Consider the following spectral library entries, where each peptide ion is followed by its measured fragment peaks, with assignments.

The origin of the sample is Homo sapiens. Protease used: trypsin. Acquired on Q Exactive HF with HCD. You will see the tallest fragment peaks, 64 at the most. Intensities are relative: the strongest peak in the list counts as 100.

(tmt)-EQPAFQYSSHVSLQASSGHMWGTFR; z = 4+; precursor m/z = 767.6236
(110.072,100) = imm. H
(120.081,45) = imm. F
(136.076,22) = imm. Y
(158.092,4) = y(1)-NH3
(165.102,5)
(167.093,6) = internal GH-CO
(173.129,7)
(175.119,13) = y(1)
(195.088,5) = internal GH
(197.103,5) = internal SH-CO
(209.140,7) = internal HV-CO
(225.098,11) = internal SH
(230.170,21) = intact tag
(230.177,6)
(237.135,7) = internal HV
(248.181,6)
(276.134,11) = internal FQ
(292.666,7)
(305.161,5) = y(2)-NH3
(312.130,6) = internal SSH
(324.167,4) = internal SHV
(328.184,6)
(340.191,9)
(359.213,12) = b(1)
(376.276,7)
(382.736,12)
(396.734,9)
(453.275,4)
(459.277,5) = a(2)
(480.257,15) = y(4)
(487.272,54) = b(2)
(487.786,12)
(584.324,6) = b(3)
(586.413,9)
(627.367,9) = a(4)
(649.309,5) = y(5)-NH3
(655.361,48) = b(4)
(666.336,34) = y(5)
(679.374,7)
(688.844,6)
(693.836,7) = b(10)-H2O^2
(702.841,8) = b(10)^2
(735.429,13)
(752.375,6) = b(11)^2
(764.464,4)
(774.435,10) = a(5)
(786.886,10) = b(12)-H2O^2
(792.460,6)
(795.892,7) = b(12)^2
(797.376,32) = y(6)
(802.430,23) = b(5)
(916.463,5) = b(14)^2
(930.489,21) = b(6)
(934.436,6) = y(7)
(991.457,9) = y(8)
(1078.489,8) = y(9)
(1093.552,6) = b(7)
(1165.521,11) = y(10)
(1180.584,6) = b(8)
(1236.558,13) = y(11)
(1249.607,7) = b(9)-H2O
(1267.617,8) = b(9)
(1364.618,5) = y(12)
(1564.733,7) = y(14)
Confidence in the match: very strong, 99%